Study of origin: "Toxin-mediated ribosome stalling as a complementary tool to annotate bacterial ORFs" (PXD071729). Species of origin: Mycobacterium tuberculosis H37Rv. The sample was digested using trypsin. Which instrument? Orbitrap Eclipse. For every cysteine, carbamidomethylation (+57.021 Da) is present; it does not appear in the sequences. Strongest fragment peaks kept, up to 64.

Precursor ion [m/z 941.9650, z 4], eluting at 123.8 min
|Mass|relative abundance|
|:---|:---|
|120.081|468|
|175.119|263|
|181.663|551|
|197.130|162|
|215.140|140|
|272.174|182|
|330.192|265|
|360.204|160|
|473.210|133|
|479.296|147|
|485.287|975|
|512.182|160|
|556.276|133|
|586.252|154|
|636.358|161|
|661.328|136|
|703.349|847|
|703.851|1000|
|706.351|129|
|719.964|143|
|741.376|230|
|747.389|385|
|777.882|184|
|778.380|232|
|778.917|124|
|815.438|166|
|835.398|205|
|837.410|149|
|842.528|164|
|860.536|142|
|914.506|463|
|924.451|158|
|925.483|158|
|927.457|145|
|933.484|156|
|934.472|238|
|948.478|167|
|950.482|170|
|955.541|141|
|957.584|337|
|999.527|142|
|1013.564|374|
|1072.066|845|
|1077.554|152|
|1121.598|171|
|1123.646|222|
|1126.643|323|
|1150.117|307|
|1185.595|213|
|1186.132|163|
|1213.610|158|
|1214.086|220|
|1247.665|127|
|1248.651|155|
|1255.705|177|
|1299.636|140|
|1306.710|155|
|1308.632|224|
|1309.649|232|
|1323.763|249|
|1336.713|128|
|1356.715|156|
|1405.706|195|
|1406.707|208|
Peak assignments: 175.119 -> y1, 485.287 -> y4, 747.389 -> y6, 933.484 -> y8, 1308.632 -> y11, 1405.706 -> y12, 703.349 -> y12²⁺, 815.438 -> b8, 914.506 -> b9, 473.210 -> internal PPYD, 586.252 -> internal PSGEQS, 120.081 -> imm(F), 703.851 -> y12²⁺+i, 1406.707 -> y12+i
Leading candidate: AFGISPELVPSGEQSSLGLLDDFPPYDSVFDPVNR
Estimated confidence: 60%
Observed mass: 3763.831 Da